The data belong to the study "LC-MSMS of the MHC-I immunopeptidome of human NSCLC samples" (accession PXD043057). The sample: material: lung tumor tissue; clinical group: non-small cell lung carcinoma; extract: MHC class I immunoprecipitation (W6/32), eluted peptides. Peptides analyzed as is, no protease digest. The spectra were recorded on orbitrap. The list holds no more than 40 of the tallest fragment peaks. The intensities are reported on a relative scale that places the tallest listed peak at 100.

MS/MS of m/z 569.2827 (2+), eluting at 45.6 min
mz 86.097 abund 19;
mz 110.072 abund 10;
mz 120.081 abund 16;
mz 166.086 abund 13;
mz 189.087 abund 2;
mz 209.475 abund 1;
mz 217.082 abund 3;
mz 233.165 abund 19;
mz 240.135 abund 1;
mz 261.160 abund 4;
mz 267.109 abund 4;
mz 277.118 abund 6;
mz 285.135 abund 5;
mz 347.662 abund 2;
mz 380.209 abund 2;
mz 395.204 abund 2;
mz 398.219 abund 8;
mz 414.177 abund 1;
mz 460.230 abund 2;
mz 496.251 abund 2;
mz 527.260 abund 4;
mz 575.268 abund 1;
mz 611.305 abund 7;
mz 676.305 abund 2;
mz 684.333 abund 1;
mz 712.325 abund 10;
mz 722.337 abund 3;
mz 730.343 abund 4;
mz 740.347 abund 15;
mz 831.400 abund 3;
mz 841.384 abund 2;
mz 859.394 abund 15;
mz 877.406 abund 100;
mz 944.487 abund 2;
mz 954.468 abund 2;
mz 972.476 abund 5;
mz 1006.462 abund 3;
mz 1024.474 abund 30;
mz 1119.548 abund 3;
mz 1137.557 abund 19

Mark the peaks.
y1	166.086
y5	611.305
y6	740.347
y7	877.406
y8	1024.474
b2	261.160
b3	398.219
b4	527.260
b8	972.476
y2-H2O	277.118
y6-H2O	722.337
y7-H2O	859.394
y8-H2O	1006.462
b3-H2O	380.209
b8-H2O	954.468
a2	233.165
a8	944.487
prec	1137.557
internal TS	189.087
internal SE	217.082
internal HE	267.109
internal FH	285.135
internal HEK	395.204
internal FHE	414.177
internal HEKT	496.251
Imm-L/I	86.097
Imm-H	110.072
Imm-F	120.081

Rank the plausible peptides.
IFHEKTSEF
Assignment confidence: 0.99

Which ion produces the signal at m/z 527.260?
m/z 527.260: b4, the first 4 residues (IFHE), charge 1+.

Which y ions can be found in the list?
y1, y5, y6, y7 and y8.